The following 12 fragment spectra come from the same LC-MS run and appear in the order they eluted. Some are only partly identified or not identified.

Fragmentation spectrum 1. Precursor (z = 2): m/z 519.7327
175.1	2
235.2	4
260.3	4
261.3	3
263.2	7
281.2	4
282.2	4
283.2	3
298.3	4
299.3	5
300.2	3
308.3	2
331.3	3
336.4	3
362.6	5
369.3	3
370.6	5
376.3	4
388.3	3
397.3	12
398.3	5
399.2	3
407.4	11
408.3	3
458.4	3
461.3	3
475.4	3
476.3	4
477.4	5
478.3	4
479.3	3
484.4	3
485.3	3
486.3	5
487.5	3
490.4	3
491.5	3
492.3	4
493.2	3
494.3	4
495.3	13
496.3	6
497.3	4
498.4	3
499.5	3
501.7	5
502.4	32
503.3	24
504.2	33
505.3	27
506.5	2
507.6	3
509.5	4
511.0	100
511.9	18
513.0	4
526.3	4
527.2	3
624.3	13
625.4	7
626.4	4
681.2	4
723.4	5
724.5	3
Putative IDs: none found
Observed mass: 1037.451 Da

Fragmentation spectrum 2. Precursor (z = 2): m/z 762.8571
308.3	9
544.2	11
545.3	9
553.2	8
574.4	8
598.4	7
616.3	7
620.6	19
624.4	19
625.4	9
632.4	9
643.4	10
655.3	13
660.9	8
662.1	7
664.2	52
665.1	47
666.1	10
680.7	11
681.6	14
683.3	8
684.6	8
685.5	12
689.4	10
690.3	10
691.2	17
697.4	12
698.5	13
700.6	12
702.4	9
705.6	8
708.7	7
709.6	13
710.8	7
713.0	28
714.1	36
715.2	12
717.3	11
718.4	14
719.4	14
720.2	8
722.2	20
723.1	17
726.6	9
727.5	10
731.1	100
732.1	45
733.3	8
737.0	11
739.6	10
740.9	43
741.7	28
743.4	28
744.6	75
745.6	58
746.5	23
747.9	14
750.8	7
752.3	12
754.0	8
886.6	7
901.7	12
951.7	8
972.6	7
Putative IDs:
* TPSC[Carbamidomethyl]KDIVAGDM[Oxidation]SK [0.90]
Modifications: carbamidomethylation on C4 and oxidation on M12; Chemical formula: C61H105N17O24S2; Error: +2.4 ppm; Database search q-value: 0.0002; Protein: Lymphocyte-specific protein 1 (LSP1, P33241); Location: 280-293; Observed mass: 1523.700 Da
Fragment matches:
664.2,y12 2+
624.4,y6
620.6,y11 2+
689.4,b6
625.4,y6 13C
553.2,y5
574.4,b5
754.0,parent-H2O 2+
972.6,b9

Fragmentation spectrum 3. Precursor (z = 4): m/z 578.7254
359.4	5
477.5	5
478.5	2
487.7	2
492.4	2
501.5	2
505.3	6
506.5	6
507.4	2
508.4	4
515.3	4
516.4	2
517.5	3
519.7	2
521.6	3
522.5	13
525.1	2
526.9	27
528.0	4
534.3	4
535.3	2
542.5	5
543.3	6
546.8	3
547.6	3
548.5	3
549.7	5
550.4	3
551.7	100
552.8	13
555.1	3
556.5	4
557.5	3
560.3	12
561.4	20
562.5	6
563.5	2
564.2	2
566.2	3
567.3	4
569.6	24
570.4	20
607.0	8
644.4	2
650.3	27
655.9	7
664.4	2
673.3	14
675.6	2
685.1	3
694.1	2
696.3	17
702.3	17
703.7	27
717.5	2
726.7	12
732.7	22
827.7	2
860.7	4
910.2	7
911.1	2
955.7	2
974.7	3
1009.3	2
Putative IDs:
* NSWGHHDC[Carbamidomethyl]SHEEDAGVEC[Carbamidomethyl]SV [0.85]
Modifications: carbamidomethylation on C8 and carbamidomethylation on C18; Chemical formula: C92H130N30O37S2; Error: +3.0 ppm; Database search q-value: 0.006; Protein: Macrophage receptor MARCO (MARCO, Q9UEW3); Location: 501-520; Observed mass: 2310.872 Da
Fragment matches:
650.3,y6
703.7,b18 3+
702.3,b6-NH3

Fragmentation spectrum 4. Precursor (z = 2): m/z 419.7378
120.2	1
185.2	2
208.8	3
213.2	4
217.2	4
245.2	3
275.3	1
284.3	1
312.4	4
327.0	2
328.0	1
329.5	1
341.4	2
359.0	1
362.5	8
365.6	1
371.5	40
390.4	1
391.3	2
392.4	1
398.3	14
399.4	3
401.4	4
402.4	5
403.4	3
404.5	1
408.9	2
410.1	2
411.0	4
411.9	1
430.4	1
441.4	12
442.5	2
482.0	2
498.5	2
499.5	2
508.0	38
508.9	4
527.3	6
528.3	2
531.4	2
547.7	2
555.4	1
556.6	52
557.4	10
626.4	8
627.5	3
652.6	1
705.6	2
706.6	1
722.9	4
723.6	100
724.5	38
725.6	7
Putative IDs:
* VLVEGGPAP [0.99]
Modifications: none; Chemical formula: C38H63N9O12; Error: +1.7 ppm; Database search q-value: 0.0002; Protein: Lymphocyte-specific protein 1 (LSP1, P33241); Location: 331-339; Observed mass: 837.461 Da
Fragment matches:
723.6,b8
724.5,b8 13C
398.3,y5
441.4,b4
626.4,y7
527.3,y6
312.4,b3
213.2,b2
399.4,y5 13C
627.5,y7 13C
442.5,b4 13C
498.5,b5
185.2,a2
528.3,y6 13C

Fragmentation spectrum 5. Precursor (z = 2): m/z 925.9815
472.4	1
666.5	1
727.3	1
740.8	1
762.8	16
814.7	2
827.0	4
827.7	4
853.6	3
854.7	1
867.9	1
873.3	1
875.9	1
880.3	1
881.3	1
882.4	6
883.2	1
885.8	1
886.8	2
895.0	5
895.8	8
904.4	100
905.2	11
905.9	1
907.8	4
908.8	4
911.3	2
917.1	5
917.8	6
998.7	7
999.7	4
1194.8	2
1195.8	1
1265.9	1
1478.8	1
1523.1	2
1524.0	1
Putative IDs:
* TPEAGLAGRPSPWTTPGR [0.90]
Modifications: none; Chemical formula: C81H127N25O25; Error: +2.7 ppm; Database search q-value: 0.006; Protein: Filamin-binding LIM protein 1 (FBLIM1, Q8WUP2); Location: 51-68; Observed mass: 1849.948 Da
Fragment matches:
762.8,y15 2+
998.7,y9
917.1,parent-H2O 2+
827.0,y16 2+
999.7,y9 13C
853.6,b9
1194.8,y11-NH3
1523.1,b15
1195.8,y11-NH3 13C
854.7,b9 13C

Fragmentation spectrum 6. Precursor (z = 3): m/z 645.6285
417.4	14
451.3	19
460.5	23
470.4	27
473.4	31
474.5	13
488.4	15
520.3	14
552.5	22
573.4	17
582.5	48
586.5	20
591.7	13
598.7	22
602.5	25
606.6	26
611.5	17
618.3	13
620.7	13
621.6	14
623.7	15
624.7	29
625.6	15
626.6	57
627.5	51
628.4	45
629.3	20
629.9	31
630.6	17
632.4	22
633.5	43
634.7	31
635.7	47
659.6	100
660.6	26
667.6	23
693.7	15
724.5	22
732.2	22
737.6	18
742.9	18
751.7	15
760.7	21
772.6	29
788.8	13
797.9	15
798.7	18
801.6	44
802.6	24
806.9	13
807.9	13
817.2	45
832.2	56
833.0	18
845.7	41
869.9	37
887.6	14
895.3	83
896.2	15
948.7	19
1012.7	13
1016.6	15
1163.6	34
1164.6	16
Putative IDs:
* TGYESGEYEM[Oxidation]LGEGLGVK [0.99]
Modifications: oxidation on M10; Chemical formula: C83H127N19O32S; Error: +1.1 ppm; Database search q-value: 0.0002; Protein: Dynactin subunit 2 (DCTN2, Q13561); Location: 79-96; Observed mass: 1933.864 Da
Fragment matches:
659.6,y7
895.3,b17 2+
582.5,b10 2+
817.2,b15 2+
845.7,b16 2+
1163.6,b10
473.4,y5
629.9,b11-H2O 2+
772.6,y8
606.6,y11 2+
660.6,y7 13C
602.5,y6
667.6,b12 2+
460.5,y9 2+
724.5,b7
732.2,b13 2+
760.7,b14 2+
451.3,b4
742.9,y14 2+
1164.6,b10 13C
520.3,b5-H2O
887.6,b8
474.5,y5 13C

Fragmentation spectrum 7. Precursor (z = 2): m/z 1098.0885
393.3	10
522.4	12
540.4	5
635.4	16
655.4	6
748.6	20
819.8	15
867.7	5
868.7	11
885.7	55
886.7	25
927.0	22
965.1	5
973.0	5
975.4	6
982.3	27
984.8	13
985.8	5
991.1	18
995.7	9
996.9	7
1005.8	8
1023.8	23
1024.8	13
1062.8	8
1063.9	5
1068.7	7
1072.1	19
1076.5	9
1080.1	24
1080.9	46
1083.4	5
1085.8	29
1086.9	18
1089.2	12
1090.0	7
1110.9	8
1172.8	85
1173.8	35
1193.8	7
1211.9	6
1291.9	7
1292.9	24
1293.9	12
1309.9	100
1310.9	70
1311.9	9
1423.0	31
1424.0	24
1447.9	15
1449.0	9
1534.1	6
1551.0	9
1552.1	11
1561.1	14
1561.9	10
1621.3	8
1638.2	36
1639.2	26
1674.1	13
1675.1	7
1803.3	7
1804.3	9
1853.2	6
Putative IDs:
* SQQTISQLHSTVHLIEFAR [0.99]
Modifications: none; Chemical formula: C96H155N29O30; Error: +5.9 ppm; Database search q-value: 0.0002; Protein: Perilipin-2 (PLIN2, Q99541); Location: 246-264; Observed mass: 2194.162 Da
Fragment matches:
1309.9,y11
1172.8,y10
885.7,y7
1638.2,y14
1173.8,y10 13C
1423.0,y12
1085.8,y9
1639.2,y14 13C
886.7,b8
1292.9,b12-H2O or y11-NH3
1424.0,y12 13C
1023.8,b9
927.0,y16 2+
748.6,y6
1086.9,y9 13C
635.4,y5
1447.9,b13
819.8,y14 2+
1561.1,b14
984.8,y8
1024.8,b9 13C
1674.1,b15
1089.2,parent-H2O 2+
522.4,y4
868.7,y7-NH3 or b8-H2O
393.3,y3
1561.9,b14 13C
995.7,a9
1804.3,b16 13C
1449.0,b13 13C
1551.0,y13
1110.9,b10
1291.9,y11-H2O
1193.8,b11-H2O
1803.3,b16
1068.7,y9-NH3
1675.1,b15 13C
1211.9,b11
1534.1,y13-NH3
655.4,y11 2+
867.7,y7-H2O
985.8,y8 13C
540.4,b5-H2O

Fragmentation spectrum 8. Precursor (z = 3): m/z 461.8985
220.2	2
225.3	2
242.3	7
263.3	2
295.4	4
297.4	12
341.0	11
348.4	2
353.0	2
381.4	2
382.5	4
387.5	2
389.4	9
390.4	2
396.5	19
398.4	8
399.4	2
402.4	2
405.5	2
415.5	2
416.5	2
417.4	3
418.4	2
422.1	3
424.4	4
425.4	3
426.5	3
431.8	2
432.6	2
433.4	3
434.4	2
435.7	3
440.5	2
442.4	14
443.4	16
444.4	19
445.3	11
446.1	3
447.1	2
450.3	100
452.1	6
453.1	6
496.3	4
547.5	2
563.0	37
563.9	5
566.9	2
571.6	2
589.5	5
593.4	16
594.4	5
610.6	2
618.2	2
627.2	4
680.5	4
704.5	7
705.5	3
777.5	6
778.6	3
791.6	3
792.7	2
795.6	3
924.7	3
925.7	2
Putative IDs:
* LQSLFDSPDFSK [0.99]
Modifications: none; Chemical formula: C63H94N14O21; Error: +1.4 ppm; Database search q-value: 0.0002; Protein: Pigment epithelium-derived factor (SERPINF1, P36955); Location: 334-345; Observed mass: 1382.674 Da
Fragment matches:
563.0,y10-H2O 2+
396.5,b7 2+
593.4,y5
442.4,b4
297.4,y5 2+
341.0,y6 2+
389.4,y7-H2O 2+
398.4,y7 2+
242.3,b2
704.5,b6
594.4,y5 13C
589.5,b5
424.4,b4-H2O
680.5,y6
496.3,y4
705.5,b6 13C
795.6,y7
791.6,b7
792.7,b7 13C

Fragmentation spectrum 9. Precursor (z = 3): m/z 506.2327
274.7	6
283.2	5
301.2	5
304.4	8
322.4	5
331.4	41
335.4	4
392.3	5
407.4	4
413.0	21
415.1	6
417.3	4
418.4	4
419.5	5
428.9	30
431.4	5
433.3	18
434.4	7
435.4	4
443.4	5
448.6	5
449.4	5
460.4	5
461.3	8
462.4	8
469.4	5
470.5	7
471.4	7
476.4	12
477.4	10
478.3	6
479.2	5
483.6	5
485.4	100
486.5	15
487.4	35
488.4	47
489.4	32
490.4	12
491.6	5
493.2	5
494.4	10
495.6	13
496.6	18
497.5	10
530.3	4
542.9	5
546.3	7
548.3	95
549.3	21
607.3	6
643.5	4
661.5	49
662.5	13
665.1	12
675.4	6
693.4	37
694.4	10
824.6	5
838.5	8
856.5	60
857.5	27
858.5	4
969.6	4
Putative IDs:
* TSLEDFYLDEER [0.99]
Modifications: none; Chemical formula: C66H97N15O26; Error: +2.2 ppm; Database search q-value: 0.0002; Observed mass: 1515.676 Da
Fragment matches:
485.4,b8 2+
548.3,y4
856.5,b7
661.5,y5
331.4,y5 2+
693.4,b6
428.9,b7 2+
857.5,b7 13C
549.3,y4 13C
413.0,y6 2+
433.3,y3
662.5,y5 13C
476.4,b8-H2O 2+
665.1,y10 2+
694.4,b6 13C
304.4,y2
546.3,b5
434.4,y3 13C
607.3,b10 2+
675.4,b6-H2O
431.4,b4
824.6,y6
542.9,b9 2+
643.5,y5-H2O
530.3,y4-H2O
969.6,b8

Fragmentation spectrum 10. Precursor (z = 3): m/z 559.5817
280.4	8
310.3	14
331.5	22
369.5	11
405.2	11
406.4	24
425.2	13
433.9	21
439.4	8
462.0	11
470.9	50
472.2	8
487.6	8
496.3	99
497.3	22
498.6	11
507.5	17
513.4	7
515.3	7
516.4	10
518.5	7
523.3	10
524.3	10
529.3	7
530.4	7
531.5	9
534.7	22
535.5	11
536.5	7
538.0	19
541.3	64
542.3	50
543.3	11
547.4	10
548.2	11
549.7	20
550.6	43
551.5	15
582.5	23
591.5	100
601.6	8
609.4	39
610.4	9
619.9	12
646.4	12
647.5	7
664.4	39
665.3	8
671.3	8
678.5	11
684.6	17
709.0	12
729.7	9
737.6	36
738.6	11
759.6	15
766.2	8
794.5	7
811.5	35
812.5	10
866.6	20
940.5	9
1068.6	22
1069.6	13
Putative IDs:
* DEDFMVEFSETSLK [0.90]
Modifications: none; Chemical formula: C73H109N15O28S; Error: -3.2 ppm; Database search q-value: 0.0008; Protein: 5'-3' DNA helicase ZGRF1 (ZGRF1, Q86YA3); Location: 1015-1028; Observed mass: 1675.723 Da
Fragment matches:
470.9,y8 2+
664.4,y6
737.6,b6
811.5,y7
406.4,y7 2+
433.9,b7 2+
866.6,b7
507.5,b4 or b8 2+
738.6,b6 13C
812.5,y7 13C
940.5,y8
766.2,b13 2+
665.3,y6 13C

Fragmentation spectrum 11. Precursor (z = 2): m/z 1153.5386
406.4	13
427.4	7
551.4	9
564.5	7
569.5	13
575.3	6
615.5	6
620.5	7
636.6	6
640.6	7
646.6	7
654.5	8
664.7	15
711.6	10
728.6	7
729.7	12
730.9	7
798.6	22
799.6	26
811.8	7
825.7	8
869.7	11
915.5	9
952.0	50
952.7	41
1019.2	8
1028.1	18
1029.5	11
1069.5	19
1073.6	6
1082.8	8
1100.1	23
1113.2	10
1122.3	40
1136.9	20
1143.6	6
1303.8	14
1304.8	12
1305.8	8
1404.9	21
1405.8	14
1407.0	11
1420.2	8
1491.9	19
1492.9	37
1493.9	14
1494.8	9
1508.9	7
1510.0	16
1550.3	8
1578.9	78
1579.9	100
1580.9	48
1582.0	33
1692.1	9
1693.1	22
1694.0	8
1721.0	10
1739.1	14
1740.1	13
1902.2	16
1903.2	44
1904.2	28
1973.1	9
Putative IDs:
* VASM[Oxidation]PLISSTC[Carbamidomethyl]DMVSAAYASTK [0.99]
Modifications: oxidation on M4 and carbamidomethylation on C11; Chemical formula: C96H160N24O35S3; Error: -0.6 ppm; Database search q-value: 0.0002; Protein: Perilipin-3 (PLIN3, O60664); Location: 29-50; Observed mass: 2305.063 Da
Fragment matches:
1578.9,y15
798.6,y8
1404.9,y13
1491.9,y14
1902.2,y18
1405.8,y13 13C
1303.8,y12
569.5,y5
406.4,y4
1304.8,y12 13C
711.6,y7
1692.1,y16
551.4,y5-H2O
728.6,b7
1508.9,b14
640.6,y6
1143.6,y11
615.5,b6

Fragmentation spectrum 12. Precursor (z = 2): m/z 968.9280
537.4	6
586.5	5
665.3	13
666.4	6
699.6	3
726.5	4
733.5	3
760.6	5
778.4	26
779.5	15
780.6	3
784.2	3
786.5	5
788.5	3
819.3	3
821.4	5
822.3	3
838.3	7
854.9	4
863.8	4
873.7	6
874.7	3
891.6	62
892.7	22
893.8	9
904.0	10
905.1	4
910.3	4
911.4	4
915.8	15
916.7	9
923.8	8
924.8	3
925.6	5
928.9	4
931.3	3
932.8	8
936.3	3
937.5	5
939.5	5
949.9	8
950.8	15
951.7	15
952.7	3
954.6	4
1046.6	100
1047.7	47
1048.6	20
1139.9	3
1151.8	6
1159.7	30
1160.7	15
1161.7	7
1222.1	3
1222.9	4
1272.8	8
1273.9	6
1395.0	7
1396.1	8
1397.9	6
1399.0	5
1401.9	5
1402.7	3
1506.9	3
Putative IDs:
* DFC[Carbamidomethyl]LEILPYSGSM[Oxidation]M[Oxidation]GGK [0.99]
Modifications: carbamidomethylation on C3, oxidation on M13 and oxidation on M14; Chemical formula: C83H129N19O28S3; Error: -0.1 ppm; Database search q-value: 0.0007; Protein: Sushi domain-containing protein 2 (SUSD2, Q9UGT4); Location: 60-76; Observed mass: 1935.841 Da
Fragment matches:
1046.6,y10
891.6,b7
1047.7,y10 13C
1159.7,y11
778.4,b6
892.7,b7 13C
779.5,b6 13C
1160.7,y11 13C
665.3,b5
1272.8,y12
537.4,y5-H2O
1273.9,y12 13C
873.7,b7-H2O
1151.8,b9
666.4,b5 13C
786.5,y8
1401.9,y13
760.6,b6-H2O
699.6,y7
874.7,b7-H2O 13C

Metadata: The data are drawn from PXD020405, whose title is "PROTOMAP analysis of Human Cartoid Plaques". The sample originates from Homo sapiens. Conditions of this sample: material: carotid atherosclerotic plaque tissue; clinical group: carotid atherosclerosis; method: SDS-PAGE in-gel tryptic digest, label-free LC-MS/MS; fraction: gel band 11. Digest: trypsin. Fragmentation mode: CID. The fragment scans are low resolution (about ±0.5 m/z).